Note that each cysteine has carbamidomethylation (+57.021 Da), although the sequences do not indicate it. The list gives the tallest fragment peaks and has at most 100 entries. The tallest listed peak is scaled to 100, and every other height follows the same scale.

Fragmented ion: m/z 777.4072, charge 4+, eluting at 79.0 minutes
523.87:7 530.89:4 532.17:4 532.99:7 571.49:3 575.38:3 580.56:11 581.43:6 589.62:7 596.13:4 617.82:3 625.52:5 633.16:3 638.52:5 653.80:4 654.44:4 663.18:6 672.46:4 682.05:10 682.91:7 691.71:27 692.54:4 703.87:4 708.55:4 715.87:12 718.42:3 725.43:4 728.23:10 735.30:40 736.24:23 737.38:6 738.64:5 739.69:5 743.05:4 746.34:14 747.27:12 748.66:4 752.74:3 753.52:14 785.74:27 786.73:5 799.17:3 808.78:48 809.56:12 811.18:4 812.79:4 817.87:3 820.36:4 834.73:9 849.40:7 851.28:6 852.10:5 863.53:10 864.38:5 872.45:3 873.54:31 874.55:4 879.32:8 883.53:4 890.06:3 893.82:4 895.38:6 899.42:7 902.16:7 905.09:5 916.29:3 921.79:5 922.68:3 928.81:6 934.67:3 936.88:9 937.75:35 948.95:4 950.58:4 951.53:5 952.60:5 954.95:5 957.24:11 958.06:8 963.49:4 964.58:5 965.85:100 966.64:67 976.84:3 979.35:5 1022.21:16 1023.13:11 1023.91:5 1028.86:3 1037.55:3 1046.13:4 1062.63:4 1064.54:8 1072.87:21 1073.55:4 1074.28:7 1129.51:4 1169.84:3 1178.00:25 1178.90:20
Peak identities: 1062.63 -> y9; 691.71 -> y12^2+; 808.78 -> y14^2+; 936.88 -> y16^2+; 965.85 -> y17^2+; 1022.21 -> y18^2+; 1072.87 -> y19^2+; 1178.00 -> y21^2+; 785.74 -> y21^3+; 963.49 -> b9; 1064.54 -> b10; 746.34 -> b14^2+; 863.53 -> b16^2+; 682.05 -> b13^2+ or y18^3+; 735.30 -> b7-H2O or y13^2+; 753.52 -> b7 or y20^3+
Proposed sequence: THTQDAVPLTLGQEFSGYVQQIKYGVAR
Probability correct: 99%
Next best: -
Modified residues: none
Monoisotopic mass: 3105.5883 Da
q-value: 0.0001
Organism: Gallus gallus
Neutral mass: 3105.600 Da

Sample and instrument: Organism of origin: Gallus gallus. Conditions of this sample: material: spermatozoa. The proteins underwent trypsin digestion. Mass spectrometer: LTQ Orbitrap Velos. Fragment masses are of low resolution, good to about 0.5 m/z.